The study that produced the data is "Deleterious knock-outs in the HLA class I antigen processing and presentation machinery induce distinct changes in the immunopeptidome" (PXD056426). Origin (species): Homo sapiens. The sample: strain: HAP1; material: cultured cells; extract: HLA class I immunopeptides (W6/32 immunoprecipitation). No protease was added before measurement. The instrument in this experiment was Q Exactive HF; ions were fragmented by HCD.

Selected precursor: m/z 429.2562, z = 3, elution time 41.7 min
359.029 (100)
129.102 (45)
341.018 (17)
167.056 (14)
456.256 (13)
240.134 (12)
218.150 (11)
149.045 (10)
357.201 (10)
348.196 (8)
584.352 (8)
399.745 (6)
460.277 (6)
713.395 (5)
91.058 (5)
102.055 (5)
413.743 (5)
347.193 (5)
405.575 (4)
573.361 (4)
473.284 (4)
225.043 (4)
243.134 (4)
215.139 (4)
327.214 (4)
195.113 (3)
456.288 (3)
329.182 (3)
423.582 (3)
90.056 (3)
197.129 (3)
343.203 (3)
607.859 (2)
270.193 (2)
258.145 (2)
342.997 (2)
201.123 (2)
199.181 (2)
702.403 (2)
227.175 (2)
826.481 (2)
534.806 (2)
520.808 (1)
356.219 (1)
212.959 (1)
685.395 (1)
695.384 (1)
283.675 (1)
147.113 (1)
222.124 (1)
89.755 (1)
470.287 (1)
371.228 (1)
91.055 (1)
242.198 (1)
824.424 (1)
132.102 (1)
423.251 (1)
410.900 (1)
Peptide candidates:
1. RLGEKEILEKA: 0.99
Modified residues: none
Chemical formula: C56H100N16O18
Theoretical neutral mass: 1284.7402 Da
Intensity explained: 30%
Cleavages seen: 9 of 10
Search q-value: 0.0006
Species: Homo sapiens
Order not fixed by the main ion series: R1-L2
Fragment ions: b4 at 456.256, y2 at 218.150, b6++ at 357.201, b6-H2O++ at 348.196, b5 at 584.352, y4 at 460.277, b6 at 713.395, immonium E at 102.055, b7++ at 413.743, y3 at 347.193, y5 at 573.361, b3 at 327.214, y3-H2O at 329.182, p-NH3+++ at 423.582, y1 at 90.056, b2 at 270.193, y2-NH3 at 201.123, y6 at 702.403, b7 at 826.481, b9++ at 534.806, internal-EIL at 356.219, a6 at 685.395, b6-H2O at 695.384, b5-H2O++ at 283.675, b8++ at 470.287, internal-KEI at 371.228, a2 at 242.198, p-H2O+++ at 423.251